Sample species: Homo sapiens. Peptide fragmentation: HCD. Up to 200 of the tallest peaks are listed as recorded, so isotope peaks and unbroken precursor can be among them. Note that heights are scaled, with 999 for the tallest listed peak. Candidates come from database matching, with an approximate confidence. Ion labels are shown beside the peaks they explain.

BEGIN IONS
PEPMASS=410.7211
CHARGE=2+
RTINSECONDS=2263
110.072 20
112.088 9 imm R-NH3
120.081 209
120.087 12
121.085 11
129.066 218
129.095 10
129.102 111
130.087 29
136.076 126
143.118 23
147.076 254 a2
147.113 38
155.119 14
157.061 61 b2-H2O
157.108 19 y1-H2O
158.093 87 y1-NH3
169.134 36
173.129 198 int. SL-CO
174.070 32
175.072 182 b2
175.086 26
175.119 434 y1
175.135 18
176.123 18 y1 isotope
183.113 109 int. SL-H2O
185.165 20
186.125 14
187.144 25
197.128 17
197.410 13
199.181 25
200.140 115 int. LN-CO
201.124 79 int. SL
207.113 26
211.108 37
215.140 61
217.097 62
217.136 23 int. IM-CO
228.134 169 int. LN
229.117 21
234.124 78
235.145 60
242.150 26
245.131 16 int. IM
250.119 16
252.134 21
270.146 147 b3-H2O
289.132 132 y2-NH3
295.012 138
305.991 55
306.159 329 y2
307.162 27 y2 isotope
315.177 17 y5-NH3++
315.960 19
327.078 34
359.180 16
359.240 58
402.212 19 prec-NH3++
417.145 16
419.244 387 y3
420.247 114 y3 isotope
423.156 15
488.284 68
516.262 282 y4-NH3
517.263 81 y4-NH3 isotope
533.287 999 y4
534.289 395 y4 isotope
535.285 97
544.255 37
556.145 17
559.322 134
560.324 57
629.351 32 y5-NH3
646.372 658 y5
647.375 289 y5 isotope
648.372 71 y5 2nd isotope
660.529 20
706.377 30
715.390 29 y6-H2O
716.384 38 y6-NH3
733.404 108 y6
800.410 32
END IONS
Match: SSLNIMR
How sure: 99%
Formula: C33H61N11O11S; Theoretical neutral mass: 819.4273 Da; Share of listed intensity explained: 72%; Backbone bonds with an ion: 6 of 6; From protein: Ketosamine-3-kinase (FN3KRP, Q9HA64); Taxon: Homo sapiens; Neutral mass: 819.428 Da